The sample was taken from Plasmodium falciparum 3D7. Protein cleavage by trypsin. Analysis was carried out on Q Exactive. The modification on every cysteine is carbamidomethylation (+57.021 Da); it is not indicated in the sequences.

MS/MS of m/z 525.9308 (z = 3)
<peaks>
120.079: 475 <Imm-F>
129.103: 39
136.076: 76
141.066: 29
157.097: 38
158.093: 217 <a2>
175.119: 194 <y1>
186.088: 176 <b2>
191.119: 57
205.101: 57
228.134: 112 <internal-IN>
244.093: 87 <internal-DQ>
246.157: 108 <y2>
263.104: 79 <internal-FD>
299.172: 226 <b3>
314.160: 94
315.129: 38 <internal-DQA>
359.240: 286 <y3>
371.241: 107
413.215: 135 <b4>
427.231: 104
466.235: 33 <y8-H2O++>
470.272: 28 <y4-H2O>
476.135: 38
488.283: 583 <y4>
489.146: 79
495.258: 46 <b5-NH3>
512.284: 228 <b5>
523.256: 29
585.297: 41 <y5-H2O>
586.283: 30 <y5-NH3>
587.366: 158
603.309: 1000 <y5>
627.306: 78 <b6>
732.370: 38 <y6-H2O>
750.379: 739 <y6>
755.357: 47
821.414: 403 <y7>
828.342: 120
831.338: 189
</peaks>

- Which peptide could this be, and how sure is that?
  1) NAINVDQAFDEIAR | 0.99

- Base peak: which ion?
  The m/z 603.309 peak is y5, meaning the last 5 residues (DEIAR), charge 1+.

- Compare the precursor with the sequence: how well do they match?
  +1.1 ppm, based on a calculated m/z of 525.9302.

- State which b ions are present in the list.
  b2, b3, b4, b5 and b6.

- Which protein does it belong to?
  Ras-related protein RAB7 (PF3D7_0903200, C0H516), residues 159 to 172.